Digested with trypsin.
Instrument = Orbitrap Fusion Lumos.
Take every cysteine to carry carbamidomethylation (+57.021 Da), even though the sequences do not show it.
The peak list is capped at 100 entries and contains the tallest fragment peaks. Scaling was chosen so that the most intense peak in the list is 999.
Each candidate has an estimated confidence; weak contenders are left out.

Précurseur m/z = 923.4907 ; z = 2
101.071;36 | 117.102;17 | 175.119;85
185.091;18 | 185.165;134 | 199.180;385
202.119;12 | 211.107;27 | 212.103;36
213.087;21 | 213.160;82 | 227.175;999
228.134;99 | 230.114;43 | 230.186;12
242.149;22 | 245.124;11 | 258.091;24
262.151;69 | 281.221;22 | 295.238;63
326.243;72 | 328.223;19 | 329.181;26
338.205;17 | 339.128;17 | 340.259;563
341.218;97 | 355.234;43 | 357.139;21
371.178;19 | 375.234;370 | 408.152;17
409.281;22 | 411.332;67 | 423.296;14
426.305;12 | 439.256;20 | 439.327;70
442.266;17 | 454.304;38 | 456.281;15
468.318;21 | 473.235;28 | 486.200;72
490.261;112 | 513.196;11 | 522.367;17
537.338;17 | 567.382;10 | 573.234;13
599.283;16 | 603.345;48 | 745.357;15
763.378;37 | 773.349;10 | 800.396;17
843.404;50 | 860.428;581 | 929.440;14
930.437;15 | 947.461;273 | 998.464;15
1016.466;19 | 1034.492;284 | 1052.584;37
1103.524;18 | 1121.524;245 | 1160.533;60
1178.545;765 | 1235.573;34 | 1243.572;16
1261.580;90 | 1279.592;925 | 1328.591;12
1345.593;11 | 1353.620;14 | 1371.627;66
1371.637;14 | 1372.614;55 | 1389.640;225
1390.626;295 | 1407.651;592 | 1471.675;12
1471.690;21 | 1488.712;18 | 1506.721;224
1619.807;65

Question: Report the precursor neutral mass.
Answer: It comes to 1844.967 Da, via (m/z − 1.00728) × 2.

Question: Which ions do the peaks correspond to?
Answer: imm Q 101.071, y1 175.119, int. SP 185.091, int. LV-CO 185.165, a2 199.180, int. QT-CO 202.119, int. QT-H2O 212.103, int. LV 213.160, b2 227.175, int. VQ 228.134, int. QT 230.114, y2-NH3 245.124, int. PC 258.091, y2 262.151, int. LLV 326.243, int. VQT 329.181, b3 340.259, int. LVQ 341.218, y3 375.234, a4 411.332, b4 439.327, int. LVQT 442.266, int. LLVQ 454.304, y4-NH3 473.235, int. PCLD 486.200, y4 490.261, b5 567.382, int. PCLDL 599.283, y5 603.345, y6 763.378, y7-NH3 843.404, y7 860.428, y8-NH3 930.437, y8 947.461, y9 1034.492, y10 1121.524, y11-H2O 1160.533, y11 1178.545, y12-H2O 1261.580, y12 1279.592, y13-H2O 1389.640, y13-NH3 1390.626, y13 1407.651, y14-H2O 1488.712, y14 1506.721, y15 1619.807

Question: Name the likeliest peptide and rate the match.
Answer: LLLVQTGSSSPCLDLSR, almost certain